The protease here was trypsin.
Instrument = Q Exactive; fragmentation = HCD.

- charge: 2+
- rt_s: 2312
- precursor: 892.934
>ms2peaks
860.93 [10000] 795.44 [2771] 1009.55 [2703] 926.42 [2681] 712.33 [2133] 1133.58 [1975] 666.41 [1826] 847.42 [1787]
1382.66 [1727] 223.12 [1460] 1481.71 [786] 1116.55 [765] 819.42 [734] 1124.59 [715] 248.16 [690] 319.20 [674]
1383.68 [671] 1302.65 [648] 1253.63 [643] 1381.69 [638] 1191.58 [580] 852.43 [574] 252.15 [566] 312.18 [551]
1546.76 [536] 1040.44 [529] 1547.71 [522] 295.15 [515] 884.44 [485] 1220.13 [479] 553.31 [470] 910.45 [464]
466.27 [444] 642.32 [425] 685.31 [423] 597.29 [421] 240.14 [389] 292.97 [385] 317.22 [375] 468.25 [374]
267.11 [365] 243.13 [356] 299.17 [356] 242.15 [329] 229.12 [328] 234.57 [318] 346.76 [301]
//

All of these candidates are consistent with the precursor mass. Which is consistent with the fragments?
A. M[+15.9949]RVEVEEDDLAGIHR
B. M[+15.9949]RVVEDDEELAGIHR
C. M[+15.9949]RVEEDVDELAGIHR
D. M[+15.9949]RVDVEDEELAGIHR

Answer: C
Totals of matched b and y ions: 6 for A, 6 for B, 9 for C and 6 for D.

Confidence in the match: high, 99%
Explained peaks:
240.14	b2-CH4SO
242.15	internal LAG
295.15	y2-NH3
312.18	y2
468.25	b4-CH4SO
666.41	y6
712.33	b6-CH4SO
795.44	y7
819.42	y14 2+
860.93	precursor-CH4SO 2+
926.42	b8-CH4SO
1009.55	y9
1124.59	y10
1253.63	y11
1382.66	y12
1481.71	y13